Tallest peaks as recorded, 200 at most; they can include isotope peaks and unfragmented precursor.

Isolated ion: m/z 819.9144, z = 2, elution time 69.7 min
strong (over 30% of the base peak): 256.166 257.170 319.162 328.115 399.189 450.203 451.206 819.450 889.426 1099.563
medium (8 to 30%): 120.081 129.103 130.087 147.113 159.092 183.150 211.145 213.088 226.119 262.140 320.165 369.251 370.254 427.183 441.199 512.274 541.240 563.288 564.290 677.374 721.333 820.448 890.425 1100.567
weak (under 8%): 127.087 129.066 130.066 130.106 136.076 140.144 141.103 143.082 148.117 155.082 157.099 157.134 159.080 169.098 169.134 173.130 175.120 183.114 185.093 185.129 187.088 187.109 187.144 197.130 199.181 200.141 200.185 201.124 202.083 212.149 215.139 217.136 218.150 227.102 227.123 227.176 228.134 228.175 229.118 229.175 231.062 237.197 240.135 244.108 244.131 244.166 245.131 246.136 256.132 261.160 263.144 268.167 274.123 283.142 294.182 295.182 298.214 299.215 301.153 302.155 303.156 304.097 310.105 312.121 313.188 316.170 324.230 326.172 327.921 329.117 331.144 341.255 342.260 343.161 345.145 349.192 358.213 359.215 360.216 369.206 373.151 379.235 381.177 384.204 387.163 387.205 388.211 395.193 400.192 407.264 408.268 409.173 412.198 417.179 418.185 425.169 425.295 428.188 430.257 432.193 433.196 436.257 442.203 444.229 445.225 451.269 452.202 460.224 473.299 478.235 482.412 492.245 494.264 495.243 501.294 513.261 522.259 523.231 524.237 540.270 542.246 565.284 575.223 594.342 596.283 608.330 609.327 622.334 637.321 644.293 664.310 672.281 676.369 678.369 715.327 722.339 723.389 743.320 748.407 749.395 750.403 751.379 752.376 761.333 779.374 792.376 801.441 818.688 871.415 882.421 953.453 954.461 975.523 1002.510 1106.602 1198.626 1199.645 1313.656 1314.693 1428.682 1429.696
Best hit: IPDDVPLPAGWEMAK
Estimated confidence: secure, 99%
Theoretical neutral mass: 1637.8123 Da
Share of listed intensity explained: 41%
Source protein: Transcriptional coactivator YAP1 (YAP1, P46937)
Location: 167-181
Termini: one end was not made by the enzyme
Order not shown by the fragments: I1-P2
Annotation: y1-H2O 129.103, y1-NH3 130.087, y1-H2O isotope 130.106, y1 147.113, y1 isotope 148.117, imm W 159.092, a2 183.150, y2-H2O 200.141, y2-NH3 201.124, b2 211.145, b2 isotope 212.149, y2 218.150, int PAG 226.119, int PAG isotope 227.123, b3 326.172, int PDD 328.115, int PDD isotope 329.117, y3 349.192, int GWE 373.151, int PLPA 379.235, int VPLP 407.264, int PAGW 412.198, int PDDV 427.183, int PDDV isotope 428.188, int PLPAG 436.257, b4 441.199, b4 isotope 442.203, y4-H2O 460.224, y4 478.235, a5 512.274, b5-H2O 522.259, int PDDVP 524.237, b5 540.270, int PAGWE 541.240, int PAGWE isotope 542.246, a6 609.327, int PLPAGW 622.334, b6 637.321, y5 664.310, int PAGWEM 672.281, y6 721.333, y6 isotope 722.339, y7 792.376, y8-H2O 871.415, y8 889.426, y8 isotope 890.425, b10 975.523, y9 1002.510, y10 1099.563, y10 isotope 1100.567, y11 1198.626, y12 1313.656, y13 1428.682, y13 isotope 1429.696

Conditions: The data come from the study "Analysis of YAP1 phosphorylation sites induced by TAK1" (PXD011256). Sample origin: Homo sapiens. Conditions of this sample: strain: HEK293T; material: cells; genotype: Flag-YAP with HA-TAK1 overexpression; extract: anti-Flag immunoprecipitate (YAP). The enzyme used for digestion was trypsin. Precursors were fragmented using HCD; instrument: LTQ Orbitrap Elite.